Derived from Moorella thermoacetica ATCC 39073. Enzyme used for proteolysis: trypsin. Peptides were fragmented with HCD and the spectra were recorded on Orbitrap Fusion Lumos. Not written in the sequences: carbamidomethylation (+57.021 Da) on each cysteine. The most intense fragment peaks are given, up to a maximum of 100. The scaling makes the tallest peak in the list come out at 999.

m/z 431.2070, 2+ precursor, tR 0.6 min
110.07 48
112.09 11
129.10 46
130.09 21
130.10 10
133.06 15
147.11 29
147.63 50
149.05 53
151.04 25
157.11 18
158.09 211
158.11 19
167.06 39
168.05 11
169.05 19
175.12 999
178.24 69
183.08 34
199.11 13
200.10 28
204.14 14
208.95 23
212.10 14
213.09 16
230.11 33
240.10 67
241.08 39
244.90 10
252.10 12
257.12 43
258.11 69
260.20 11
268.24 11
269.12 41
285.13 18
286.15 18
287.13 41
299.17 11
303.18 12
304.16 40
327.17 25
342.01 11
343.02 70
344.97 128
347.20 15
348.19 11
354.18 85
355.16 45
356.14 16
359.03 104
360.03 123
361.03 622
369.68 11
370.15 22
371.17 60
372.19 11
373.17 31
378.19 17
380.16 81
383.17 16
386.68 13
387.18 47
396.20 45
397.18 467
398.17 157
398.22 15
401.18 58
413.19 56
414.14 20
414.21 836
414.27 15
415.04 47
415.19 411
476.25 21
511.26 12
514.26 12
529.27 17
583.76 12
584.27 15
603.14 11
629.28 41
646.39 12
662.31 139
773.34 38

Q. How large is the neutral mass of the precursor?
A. Take the m/z, subtract 1.00728, multiply what remains by 2, and you get 860.399 Da.

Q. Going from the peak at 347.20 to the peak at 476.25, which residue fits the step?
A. The two peaks differ by 129.05; this matches glutamate (E), residue mass 129.04.

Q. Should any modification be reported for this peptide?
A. None to report.

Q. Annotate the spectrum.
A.
immonium R-NH3: 112.09
y(1)-H2O: 157.11
y(1)-NH3: 158.09
y(1): 175.12
b(2)-NH3: 183.08
b(2): 200.10
y(4)-NH3++: 230.11
b(3)-NH3: 240.10
b(3): 257.12
y(3): 347.20
y(7)-H2O++: 386.68
y(4): 476.25
y(6): 662.31
y(7)-NH3: 773.34

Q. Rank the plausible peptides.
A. AQGEETAR, probability 0.95

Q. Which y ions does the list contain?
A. y1, y3, y4 and y6.

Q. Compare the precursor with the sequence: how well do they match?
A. +0.7 ppm, based on a calculated m/z of 431.2067.

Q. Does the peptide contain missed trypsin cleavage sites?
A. No missed cleavages.

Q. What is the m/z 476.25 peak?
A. What appears at m/z 476.25 is y(4), namely the last 4 residues (ETAR), charge 1+.